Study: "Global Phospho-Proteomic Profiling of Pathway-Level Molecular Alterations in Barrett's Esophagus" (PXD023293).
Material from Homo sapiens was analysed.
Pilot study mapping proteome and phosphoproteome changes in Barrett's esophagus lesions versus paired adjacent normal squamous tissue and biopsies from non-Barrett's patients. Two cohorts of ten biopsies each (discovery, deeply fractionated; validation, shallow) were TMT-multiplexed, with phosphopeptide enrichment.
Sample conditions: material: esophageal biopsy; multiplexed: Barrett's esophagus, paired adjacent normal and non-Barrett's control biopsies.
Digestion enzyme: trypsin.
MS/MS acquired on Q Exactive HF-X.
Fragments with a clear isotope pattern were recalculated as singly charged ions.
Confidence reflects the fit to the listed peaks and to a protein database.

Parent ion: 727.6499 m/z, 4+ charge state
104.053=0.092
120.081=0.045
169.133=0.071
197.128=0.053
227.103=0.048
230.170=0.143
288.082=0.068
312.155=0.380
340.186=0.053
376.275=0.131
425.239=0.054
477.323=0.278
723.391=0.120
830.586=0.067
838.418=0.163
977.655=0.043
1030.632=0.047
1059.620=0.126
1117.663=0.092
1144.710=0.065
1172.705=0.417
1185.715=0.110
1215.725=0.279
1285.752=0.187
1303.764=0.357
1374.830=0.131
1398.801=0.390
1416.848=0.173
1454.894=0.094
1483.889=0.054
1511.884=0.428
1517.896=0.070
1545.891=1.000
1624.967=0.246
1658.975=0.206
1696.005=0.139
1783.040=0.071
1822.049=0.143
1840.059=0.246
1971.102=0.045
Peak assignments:
mz,ion
104.053,Imm-M
227.103,PE internal
230.170,cleaved tag
340.186,IPE internal
376.275,y1
477.323,y2
723.391,y4
838.418,y5
1059.620,b6
1144.710,a7
1172.705,b7
1398.801,b9
1483.889,a10
1511.884,b10
1624.967,b11
1696.005,b12
1783.040,b13
1822.049,b14-H2O
1840.059,b14
1971.102,b15
Proposed peptides:
1. (+229.16)-GQTEGK(+229.16)IPELLASGMVDN(+0.98)MTK(+229.16), probability 95%
Mods: a TMT 6/10/11-plex tag on the N-terminus, a TMT 6/10/11-plex tag on K6, deamidation on N18 and a TMT 6/10/11-plex tag on K21; Chemical formula: C117[13C]12H218N27[15N]3O40S2; Theoretical neutral mass: 2906.5702 Da; Error: +0.1 ppm; Matched intensity: 49%; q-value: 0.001; Taxon: Homo sapiens; Residues whose order the peaks leave open: G1-K6, P8-E9, N18-M19